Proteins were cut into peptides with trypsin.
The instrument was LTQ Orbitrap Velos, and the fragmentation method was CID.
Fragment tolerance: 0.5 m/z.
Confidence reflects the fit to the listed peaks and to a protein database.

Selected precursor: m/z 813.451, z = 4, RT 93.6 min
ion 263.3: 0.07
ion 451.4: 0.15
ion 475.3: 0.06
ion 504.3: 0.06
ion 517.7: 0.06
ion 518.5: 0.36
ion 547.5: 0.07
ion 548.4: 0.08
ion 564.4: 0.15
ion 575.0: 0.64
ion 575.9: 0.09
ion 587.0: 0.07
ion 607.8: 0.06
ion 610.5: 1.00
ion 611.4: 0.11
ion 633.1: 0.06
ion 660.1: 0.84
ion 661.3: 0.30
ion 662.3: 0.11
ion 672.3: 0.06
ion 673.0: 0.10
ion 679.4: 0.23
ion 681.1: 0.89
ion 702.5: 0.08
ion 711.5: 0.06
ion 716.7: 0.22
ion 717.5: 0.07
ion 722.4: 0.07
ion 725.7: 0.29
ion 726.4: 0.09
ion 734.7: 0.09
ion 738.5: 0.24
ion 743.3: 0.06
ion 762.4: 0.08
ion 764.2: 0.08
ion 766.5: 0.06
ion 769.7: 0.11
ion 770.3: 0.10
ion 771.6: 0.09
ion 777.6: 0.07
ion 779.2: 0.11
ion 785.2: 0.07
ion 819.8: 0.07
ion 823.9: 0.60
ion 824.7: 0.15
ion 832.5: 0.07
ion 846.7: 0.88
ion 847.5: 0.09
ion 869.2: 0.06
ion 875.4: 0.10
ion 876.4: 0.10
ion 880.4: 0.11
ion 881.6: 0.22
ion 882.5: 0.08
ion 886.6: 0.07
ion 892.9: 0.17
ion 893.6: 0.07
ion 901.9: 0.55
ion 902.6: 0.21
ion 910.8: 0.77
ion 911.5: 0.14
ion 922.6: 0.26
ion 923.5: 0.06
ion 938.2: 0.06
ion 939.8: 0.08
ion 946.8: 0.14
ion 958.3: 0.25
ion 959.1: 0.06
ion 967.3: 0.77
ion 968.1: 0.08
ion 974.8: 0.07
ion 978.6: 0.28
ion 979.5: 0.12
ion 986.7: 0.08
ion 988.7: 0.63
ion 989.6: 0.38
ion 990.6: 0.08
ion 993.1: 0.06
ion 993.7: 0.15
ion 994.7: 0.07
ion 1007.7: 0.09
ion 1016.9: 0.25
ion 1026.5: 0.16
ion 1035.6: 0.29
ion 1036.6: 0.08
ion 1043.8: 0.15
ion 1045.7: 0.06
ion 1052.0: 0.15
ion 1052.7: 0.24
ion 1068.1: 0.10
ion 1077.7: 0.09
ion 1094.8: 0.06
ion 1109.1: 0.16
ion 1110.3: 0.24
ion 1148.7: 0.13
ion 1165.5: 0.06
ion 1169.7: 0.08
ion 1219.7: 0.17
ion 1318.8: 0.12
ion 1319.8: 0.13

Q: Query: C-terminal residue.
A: R, that is, arginine.

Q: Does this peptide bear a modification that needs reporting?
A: Affirmative: an iTRAQ 8-plex tag on the N-terminus and an iTRAQ 8-plex tag on K20.

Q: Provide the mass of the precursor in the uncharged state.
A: Taking the proton mass 1.00728 off the m/z and then multiplying by 4 gives 3249.775 Da.

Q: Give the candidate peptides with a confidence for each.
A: (itraq8)-ANAVFDILAVLQSEDPEEIK(itraq8)EGVR
Conf.: near certain

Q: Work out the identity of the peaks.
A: 681.1 y9++, 738.5 y10++, 846.7 y12++, 910.8 y13++, 967.3 y14++, 1016.9 y15++, 1052.0 y16++, 922.6 b6, 1035.6 b7, 518.5 b7++, 1148.7 b8, 575.0 b8++, 1219.7 b9, 610.5 b9++, 1318.8 b10, 823.9 b13++, 875.4 y5-NH3, 988.7 y6-NH3, 660.1 b10++ or b4, 1007.7 y15-H2O++ or a7, 923.5 b6 isotope, 989.6 y6-NH3 isotope, 1036.6 b7 isotope

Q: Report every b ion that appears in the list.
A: b6, b7, b8, b9, b10 and b13.

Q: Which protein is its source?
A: Nucleolar complex protein 4 homolog (Noc4l, Q5I0I8, Rattus norvegicus), residues 28 to 51.